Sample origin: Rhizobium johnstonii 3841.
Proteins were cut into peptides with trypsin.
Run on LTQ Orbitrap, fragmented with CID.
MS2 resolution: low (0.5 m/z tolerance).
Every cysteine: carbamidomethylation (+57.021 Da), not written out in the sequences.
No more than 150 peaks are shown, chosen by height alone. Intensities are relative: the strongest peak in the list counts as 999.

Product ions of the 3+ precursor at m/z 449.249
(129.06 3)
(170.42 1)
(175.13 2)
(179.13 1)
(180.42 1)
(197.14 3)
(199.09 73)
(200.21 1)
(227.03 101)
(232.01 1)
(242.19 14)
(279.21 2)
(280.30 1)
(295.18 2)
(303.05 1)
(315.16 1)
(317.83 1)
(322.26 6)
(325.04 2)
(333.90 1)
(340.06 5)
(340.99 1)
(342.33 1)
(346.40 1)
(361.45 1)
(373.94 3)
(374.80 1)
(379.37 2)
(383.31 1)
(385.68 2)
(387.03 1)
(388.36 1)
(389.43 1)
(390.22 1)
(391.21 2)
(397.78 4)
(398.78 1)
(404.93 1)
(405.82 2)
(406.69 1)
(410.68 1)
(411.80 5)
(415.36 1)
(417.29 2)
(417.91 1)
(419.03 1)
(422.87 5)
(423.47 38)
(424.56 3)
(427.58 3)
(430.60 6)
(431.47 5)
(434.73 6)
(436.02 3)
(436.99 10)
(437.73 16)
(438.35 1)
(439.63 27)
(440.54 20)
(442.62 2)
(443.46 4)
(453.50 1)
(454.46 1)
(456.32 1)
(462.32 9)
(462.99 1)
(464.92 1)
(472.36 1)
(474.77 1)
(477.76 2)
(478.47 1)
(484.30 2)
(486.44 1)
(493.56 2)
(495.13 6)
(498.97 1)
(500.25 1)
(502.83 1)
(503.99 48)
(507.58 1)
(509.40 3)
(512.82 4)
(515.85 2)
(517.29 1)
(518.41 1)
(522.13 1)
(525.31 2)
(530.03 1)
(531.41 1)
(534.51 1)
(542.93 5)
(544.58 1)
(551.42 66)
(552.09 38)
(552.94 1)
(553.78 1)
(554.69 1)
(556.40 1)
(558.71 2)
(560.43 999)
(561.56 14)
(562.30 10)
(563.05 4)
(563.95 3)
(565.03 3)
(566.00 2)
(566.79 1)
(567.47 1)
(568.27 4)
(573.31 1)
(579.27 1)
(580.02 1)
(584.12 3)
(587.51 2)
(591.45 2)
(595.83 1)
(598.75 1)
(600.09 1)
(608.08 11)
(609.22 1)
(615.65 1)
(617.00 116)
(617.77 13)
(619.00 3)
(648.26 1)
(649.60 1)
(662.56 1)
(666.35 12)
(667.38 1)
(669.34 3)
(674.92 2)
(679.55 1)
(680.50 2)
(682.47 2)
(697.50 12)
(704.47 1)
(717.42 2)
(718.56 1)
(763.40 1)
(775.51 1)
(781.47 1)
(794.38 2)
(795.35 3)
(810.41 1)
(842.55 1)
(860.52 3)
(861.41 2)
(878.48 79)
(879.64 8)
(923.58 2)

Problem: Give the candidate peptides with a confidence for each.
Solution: ILIKPDNETFR
Estimated confidence: 90%

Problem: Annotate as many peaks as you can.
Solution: 560.43 y9^2, 617.00 y10^2, 227.03 b2, 878.48 y7, 199.09 a2, 551.42 y9-18^2, 423.47 y3, 439.63 y7^2, 879.64 y7+i, 424.56 y3+i